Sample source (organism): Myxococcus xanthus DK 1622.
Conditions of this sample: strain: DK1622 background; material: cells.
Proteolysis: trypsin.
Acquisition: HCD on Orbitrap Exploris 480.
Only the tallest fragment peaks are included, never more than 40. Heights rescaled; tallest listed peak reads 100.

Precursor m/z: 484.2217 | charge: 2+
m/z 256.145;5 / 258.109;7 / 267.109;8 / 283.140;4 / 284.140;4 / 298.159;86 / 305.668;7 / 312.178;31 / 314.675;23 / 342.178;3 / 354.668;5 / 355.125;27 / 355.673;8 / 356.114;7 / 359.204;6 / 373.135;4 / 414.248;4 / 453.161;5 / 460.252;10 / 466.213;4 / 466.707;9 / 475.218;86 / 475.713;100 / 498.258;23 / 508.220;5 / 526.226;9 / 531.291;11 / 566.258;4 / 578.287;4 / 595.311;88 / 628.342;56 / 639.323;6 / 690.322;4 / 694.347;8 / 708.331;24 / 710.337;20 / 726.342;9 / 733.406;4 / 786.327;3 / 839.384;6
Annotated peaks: 312.18 (y(2)), 498.26 (y(3)), 595.31 (y(4)), 298.16 (y(4)(2+)), 710.34 (y(5)), 355.67 (y(5)(2+)), 839.38 (y(6)), 258.11 (b(2)), 373.14 (b(3)), 578.29 (y(4)-NH3), 355.13 (b(3)-H2O), 453.16 (b(4)-NH3), 475.22 (parent-H2O(2+)), 475.71 (parent-NH3(2+)), 256.15 (int. PW-CO), 284.14 (int. PW)
Interpretation: QEDPWHR - confident, 99%
Modifications: none | Chemical formula: C42H58N14O13 | Matched intensity: 68% | Backbone bonds with an ion: 5 of 6 | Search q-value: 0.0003 | Source protein: Small ribosomal subunit protein bS1 (rpsA, Q1D5U8) | Location: 279-285 | Cleavage: one end was not made by the enzyme | Residues whose order the peaks leave open: H6-R7